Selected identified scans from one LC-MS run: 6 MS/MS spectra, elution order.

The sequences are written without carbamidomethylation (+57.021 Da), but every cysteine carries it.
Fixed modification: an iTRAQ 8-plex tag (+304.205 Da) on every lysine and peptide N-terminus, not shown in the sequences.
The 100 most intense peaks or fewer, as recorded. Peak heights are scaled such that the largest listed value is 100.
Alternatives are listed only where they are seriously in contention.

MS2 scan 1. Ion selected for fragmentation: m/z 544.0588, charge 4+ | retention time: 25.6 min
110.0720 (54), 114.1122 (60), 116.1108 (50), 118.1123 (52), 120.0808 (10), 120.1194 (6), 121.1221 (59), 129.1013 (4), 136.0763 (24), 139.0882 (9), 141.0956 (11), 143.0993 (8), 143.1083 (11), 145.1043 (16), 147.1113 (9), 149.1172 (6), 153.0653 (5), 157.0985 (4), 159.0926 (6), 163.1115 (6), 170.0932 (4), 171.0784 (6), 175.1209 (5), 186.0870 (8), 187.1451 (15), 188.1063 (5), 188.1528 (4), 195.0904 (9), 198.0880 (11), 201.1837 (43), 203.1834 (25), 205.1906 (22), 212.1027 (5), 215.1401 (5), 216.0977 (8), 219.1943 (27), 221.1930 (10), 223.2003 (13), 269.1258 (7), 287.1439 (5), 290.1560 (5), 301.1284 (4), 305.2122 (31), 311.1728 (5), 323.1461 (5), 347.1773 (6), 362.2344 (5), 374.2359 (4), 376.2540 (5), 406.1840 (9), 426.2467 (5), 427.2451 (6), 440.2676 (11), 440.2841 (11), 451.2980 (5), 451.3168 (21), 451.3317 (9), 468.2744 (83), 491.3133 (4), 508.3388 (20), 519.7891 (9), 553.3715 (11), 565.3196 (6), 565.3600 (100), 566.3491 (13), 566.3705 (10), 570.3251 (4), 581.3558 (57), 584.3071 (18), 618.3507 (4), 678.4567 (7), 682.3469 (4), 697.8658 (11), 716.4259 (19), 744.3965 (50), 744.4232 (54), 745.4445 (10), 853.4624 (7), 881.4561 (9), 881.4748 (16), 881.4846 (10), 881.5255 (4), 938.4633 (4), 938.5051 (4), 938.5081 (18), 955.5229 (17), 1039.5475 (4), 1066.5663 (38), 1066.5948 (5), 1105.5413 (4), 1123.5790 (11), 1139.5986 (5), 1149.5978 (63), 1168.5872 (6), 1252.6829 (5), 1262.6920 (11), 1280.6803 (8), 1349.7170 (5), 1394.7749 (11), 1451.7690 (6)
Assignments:
y1 +K 451.3168
y2 +G 508.3388
y3 +G 565.3600
y4 +L 678.4567
y13(4+) 427.2451
b1 +Y 468.2744
b2 +L 581.3558
b3 +Y 744.4232
b4 +H 881.4846
b5 +G 938.5051
b6 +Q 1066.5663
b7(2+) +T 584.3071
b8 +L 1280.6803
b9(2+) +N 697.8658
y2-NH3 491.3133
b7-H2O 1149.5978
b8-H2O 1262.6920
b13-NH3(2+) 853.4624
a1 440.2841
a2 553.3715
a3 716.4259
internal GQ 186.0870
internal TL-CO 187.1451
internal NT-H2O 198.0880
internal TL 215.1401
internal NT 216.0977
internal YH 301.1284
internal HGQ 323.1461
imm. H 110.0720
imm. Y 136.0763
cleaved tag 305.2122
tag reporter 114.1122
tag reporter 116.1108
tag reporter 118.1123
tag reporter 120.1194
tag reporter 121.1221
ID: YLYHGQTLNTLGGK
Conf.: 99%
Elemental formula: C85[13C]14H157N25[15N]2O27
Share of listed intensity explained: 61%
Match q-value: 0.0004
Observed mass: 2172.206 Da

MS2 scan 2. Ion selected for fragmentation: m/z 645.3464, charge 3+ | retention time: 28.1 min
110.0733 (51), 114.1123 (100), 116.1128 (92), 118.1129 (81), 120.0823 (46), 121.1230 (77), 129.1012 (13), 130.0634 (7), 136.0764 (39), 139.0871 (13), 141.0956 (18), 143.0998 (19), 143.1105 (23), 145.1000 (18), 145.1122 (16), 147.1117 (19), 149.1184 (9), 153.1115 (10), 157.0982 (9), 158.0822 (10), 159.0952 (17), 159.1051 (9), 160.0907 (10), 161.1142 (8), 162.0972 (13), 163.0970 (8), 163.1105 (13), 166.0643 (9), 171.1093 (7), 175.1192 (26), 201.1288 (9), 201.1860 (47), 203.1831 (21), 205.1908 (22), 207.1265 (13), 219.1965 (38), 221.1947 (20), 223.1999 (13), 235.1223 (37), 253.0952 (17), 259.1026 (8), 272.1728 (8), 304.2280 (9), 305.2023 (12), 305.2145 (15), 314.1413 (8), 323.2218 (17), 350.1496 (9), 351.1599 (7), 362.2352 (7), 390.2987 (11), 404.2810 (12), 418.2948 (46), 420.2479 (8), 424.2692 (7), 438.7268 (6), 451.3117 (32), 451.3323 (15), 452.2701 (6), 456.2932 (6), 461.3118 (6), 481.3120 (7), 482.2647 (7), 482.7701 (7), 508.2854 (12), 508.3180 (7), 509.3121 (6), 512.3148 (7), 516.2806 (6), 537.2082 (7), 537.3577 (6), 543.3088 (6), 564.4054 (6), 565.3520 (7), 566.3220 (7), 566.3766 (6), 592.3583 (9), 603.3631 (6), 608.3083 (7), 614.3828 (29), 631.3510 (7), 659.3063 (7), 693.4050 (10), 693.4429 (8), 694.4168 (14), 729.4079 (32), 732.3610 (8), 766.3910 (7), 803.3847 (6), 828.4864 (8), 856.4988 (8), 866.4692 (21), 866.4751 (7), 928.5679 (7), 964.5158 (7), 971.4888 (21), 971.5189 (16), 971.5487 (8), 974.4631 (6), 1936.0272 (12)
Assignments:
y1 +K 451.3117
y2 +Y 614.3828
y3 +D 729.4079
y4 +H 866.4692
y5(2+) +P 482.2647
b1 +L 418.2948
b4 +FQY 856.4988
b5 +D 971.5189
a1 390.2987
internal DPH 350.1496
imm. H 110.0733
imm. Y 136.0764
cleaved tag 305.2145
tag reporter 114.1123
tag reporter 116.1128
tag reporter 118.1129
y5(2+) iso1 482.7701
ID: LFQYDPHDYK
Conf.: 99%
Elemental formula: C77[13C]14H132N20[15N]2O24
Share of listed intensity explained: 36%
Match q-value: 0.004
Observed mass: 1933.017 Da

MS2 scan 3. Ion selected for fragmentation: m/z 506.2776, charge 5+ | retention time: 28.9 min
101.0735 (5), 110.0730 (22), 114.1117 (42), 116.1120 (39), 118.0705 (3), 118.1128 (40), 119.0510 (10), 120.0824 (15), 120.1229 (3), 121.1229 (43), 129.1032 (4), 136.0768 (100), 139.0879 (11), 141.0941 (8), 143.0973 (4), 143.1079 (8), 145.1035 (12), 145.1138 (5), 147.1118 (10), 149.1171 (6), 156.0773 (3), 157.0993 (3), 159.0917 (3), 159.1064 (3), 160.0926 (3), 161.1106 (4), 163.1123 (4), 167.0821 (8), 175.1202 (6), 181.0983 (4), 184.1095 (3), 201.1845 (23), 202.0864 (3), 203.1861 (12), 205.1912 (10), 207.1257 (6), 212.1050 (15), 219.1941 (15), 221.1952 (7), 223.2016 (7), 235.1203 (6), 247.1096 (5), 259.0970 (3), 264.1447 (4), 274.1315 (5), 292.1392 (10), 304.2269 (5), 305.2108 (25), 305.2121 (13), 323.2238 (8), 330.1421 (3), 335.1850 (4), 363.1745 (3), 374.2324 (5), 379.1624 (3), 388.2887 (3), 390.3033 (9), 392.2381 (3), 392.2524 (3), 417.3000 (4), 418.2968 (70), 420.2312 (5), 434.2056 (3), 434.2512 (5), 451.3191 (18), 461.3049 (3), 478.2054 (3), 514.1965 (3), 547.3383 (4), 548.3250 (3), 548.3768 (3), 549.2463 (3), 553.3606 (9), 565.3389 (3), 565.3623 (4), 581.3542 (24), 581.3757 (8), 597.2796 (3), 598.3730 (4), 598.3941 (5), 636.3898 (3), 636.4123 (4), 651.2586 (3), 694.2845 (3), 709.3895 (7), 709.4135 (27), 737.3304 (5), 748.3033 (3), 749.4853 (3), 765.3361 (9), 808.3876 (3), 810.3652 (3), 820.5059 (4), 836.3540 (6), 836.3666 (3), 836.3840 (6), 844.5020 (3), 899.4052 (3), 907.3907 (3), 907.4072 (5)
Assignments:
y1 +K 451.3191
y2 +N 565.3623
y3 +A 636.3898
y4 +L 749.4853
y5 +A 820.5059
b1 +L 418.2968
b2 +Y 581.3542
b3 +Q 709.4135
y2-NH3 548.3250
a1 390.3033
a2 553.3606
internal GPH 292.1392
internal GPHA 363.1745
imm. H 110.0730
imm. Y 136.0768
cleaved tag 305.2121
tag reporter 114.1117
tag reporter 116.1120
tag reporter 118.1128
tag reporter 120.1229
tag reporter 121.1229
ID: LYQYPNFDGPHAALANK
Conf.: 99%
Elemental formula: C103[13C]14H175N29[15N]2O31
Share of listed intensity explained: 52%
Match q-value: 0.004
Observed mass: 2526.352 Da

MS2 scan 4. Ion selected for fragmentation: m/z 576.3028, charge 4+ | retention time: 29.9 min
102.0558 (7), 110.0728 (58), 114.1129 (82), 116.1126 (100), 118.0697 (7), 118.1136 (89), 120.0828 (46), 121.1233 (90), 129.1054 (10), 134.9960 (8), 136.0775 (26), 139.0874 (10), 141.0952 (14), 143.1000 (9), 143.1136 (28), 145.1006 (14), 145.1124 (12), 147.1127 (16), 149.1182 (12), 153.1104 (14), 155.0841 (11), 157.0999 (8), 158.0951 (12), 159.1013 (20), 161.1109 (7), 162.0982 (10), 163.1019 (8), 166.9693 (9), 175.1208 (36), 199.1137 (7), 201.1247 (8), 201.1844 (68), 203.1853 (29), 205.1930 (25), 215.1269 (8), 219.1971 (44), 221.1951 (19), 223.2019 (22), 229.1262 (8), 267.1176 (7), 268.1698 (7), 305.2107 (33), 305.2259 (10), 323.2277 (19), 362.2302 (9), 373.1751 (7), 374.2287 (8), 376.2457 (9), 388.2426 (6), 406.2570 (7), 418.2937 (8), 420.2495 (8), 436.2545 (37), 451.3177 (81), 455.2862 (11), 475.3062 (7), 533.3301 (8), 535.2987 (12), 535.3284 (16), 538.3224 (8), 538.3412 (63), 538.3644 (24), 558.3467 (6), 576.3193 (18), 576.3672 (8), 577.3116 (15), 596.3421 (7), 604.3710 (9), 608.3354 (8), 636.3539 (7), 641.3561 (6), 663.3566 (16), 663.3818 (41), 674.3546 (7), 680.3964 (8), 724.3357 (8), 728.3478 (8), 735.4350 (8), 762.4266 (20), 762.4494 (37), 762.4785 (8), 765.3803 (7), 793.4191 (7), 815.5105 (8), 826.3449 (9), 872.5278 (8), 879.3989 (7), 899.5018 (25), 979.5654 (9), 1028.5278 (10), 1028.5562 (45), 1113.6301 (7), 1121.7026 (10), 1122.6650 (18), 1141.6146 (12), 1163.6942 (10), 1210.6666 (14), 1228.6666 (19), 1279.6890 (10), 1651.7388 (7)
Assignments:
y1 +R 175.1208
y7 879.3989
b1 +G 362.2302
b3(2+) +KD 455.2862
b5(2+) +GV 533.3301
b6 +G 1122.6650
y1-NH3 158.0951
imm. E 102.0558
cleaved tag 305.2107
tag reporter 114.1129
tag reporter 116.1126
tag reporter 118.1136
ID: GKDGVGAVMDSMELER
Conf.: 90%
Elemental formula: C82[13C]14H164N26[15N]2O32S2
Share of listed intensity explained: 22%
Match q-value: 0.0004
Observed mass: 2301.182 Da

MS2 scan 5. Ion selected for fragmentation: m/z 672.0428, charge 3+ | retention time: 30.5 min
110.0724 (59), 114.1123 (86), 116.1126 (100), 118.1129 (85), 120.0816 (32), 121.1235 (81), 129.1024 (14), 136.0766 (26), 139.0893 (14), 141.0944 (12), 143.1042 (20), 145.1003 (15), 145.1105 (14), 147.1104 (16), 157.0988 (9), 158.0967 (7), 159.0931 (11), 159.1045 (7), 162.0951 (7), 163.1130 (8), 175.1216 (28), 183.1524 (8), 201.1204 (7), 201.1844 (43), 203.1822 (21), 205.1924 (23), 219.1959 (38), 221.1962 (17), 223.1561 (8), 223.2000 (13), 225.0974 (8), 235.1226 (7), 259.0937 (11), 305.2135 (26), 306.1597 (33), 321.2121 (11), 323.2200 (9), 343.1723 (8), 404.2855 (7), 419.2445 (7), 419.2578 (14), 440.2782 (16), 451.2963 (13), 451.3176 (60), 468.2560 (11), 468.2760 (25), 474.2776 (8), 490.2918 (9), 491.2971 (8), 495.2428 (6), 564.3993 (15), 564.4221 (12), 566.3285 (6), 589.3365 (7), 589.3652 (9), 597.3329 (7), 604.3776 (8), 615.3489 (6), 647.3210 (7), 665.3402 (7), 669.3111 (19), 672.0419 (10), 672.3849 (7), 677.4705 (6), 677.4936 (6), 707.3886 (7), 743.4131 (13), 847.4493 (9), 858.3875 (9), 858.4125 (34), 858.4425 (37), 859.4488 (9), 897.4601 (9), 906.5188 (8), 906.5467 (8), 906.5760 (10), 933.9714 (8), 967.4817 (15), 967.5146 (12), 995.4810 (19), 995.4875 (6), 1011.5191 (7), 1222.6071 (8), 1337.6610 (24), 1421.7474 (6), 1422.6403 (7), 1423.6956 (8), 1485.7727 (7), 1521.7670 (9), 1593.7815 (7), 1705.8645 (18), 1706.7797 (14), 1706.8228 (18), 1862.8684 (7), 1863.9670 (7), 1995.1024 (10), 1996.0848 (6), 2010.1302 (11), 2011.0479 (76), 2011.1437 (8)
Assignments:
y1 +K 451.3176
y2 +I 564.3993
y3 +I 677.4936
y5 +ND 906.5467
b1 +Y 468.2760
b2 +F 615.3489
b3 +Q 743.4131
b4 +D 858.4425
b5 +H 995.4875
b7 +IN 1222.6071
b8 +D 1337.6610
b2-H2O 597.3329
a1 440.2782
precursor(3+) 672.0419
imm. H 110.0724
imm. Y 136.0766
cleaved tag 305.2135
tag reporter 114.1123
tag reporter 116.1126
tag reporter 118.1129
b4 iso1 859.4488
ID: YFQDHINDIIK
Conf.: 99%
Elemental formula: C79[13C]14H144N22[15N]2O25
Share of listed intensity explained: 37%
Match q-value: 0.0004
Observed mass: 2013.107 Da

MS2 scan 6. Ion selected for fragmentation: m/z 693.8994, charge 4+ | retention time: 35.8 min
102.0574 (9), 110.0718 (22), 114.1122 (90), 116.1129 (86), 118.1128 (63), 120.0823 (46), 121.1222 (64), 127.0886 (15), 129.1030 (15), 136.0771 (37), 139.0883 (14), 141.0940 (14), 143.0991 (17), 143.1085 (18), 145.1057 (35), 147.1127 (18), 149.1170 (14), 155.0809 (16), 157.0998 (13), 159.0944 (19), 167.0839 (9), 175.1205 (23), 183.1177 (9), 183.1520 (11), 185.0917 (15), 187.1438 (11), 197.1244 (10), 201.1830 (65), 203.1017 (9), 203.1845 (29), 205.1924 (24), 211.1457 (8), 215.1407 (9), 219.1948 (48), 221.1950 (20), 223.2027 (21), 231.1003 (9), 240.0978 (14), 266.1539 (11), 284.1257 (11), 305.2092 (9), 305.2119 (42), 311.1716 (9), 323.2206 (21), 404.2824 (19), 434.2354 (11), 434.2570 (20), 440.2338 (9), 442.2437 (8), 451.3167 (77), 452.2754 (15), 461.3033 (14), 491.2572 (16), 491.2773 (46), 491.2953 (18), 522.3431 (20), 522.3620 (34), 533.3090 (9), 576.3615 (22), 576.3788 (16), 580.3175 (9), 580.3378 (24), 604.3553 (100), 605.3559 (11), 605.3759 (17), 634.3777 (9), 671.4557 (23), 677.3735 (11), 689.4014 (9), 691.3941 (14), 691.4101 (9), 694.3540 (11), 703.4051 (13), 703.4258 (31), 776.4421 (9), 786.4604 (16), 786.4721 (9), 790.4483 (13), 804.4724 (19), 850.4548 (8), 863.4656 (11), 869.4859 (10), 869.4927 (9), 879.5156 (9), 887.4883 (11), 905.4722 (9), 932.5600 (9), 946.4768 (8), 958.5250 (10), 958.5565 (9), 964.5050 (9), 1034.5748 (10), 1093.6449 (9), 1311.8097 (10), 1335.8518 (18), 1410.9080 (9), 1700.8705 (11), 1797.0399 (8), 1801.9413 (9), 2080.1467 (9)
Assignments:
y1 +K 451.3167
y2 +A 522.3620
y5 +EDI 879.5156
y6 +K 1311.8097
y10 1797.0399
b1 +E 434.2570
b2 +G 491.2773
b3 +I 604.3553
b4 +V 703.4258
b5 +T 804.4724
b5-H2O 786.4721
b7-H2O 958.5565
a3 576.3615
precursor-H2O(4+) 689.4014
internal KED 677.3735
internal VKED 776.4421
cleaved tag 305.2119
tag reporter 114.1122
tag reporter 116.1129
tag reporter 118.1128
tag reporter 121.1222
b3 iso1 605.3559
ID: EGIVTTAEQEVKEDIAK
Conf.: 99%
Elemental formula: C100[13C]21H206N29[15N]3O40
Share of listed intensity explained: 39%
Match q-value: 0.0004
Observed mass: 2771.568 Da

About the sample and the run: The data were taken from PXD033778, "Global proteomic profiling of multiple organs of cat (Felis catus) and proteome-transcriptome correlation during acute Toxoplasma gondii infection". Taxon: Felis catus. Sample details: time: 7 days post-infection. Proteolytic enzyme: trypsin. The spectra were recorded on TripleTOF 5600.